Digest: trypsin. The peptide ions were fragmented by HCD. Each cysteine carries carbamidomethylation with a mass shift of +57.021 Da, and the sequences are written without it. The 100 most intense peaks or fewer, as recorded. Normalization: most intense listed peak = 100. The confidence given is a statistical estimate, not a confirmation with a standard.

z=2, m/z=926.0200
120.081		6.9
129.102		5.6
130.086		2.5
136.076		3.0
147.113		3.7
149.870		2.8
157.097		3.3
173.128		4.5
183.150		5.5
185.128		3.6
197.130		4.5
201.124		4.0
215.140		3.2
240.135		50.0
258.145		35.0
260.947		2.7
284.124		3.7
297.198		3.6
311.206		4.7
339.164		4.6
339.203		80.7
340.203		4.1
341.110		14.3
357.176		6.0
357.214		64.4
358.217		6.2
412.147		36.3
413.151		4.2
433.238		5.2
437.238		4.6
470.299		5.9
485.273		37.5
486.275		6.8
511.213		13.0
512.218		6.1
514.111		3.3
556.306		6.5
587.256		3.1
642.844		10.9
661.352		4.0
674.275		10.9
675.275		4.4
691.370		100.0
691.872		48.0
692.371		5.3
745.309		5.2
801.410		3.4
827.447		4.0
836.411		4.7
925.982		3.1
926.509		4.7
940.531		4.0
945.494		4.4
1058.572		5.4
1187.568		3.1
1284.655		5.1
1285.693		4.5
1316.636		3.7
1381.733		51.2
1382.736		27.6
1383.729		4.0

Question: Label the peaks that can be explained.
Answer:
147.113: y1 +K
433.238: y4 +TGQ
661.352: y6 +DL
945.494: y9 +GNL
1058.572: y10 +L
642.844: y12++ +PE
1381.733: y13 +P
691.370: y13++
157.097: b1 +(+43.01)-L
258.145: b2 +T
357.214: b3 +V
470.299: b4 +L
130.086: y1-NH3
240.135: b2-H2O
339.203: b3-H2O
129.102: a1
173.128: internal TV-CO
197.130: internal LT-H2O
201.124: internal TV
215.140: internal LT
437.238: internal LPPE
340.203: b3-H2O iso1
358.217: b3 iso1
691.872: y13++ iso1
692.371: y13++ iso2
1382.736: y13 iso1
1383.729: y13 iso2

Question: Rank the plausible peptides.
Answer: (+43.01)-LTVLPPELGNLDLTGQK (near certain, 99%)

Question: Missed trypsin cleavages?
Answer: The peptide contains none.

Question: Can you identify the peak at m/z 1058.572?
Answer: The annotation at m/z 1058.572 is y10, which stands for the last 10 residues (LGNLDLTGQK), charge 1+.

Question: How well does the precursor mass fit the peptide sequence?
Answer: Referenced to the computed m/z of 926.0147, the error is +5.7 ppm.

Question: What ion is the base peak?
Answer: m/z: 691.370 | Ion: y13++ | Description: the last 13 residues (PPELGNLDLTGQK), charge 2+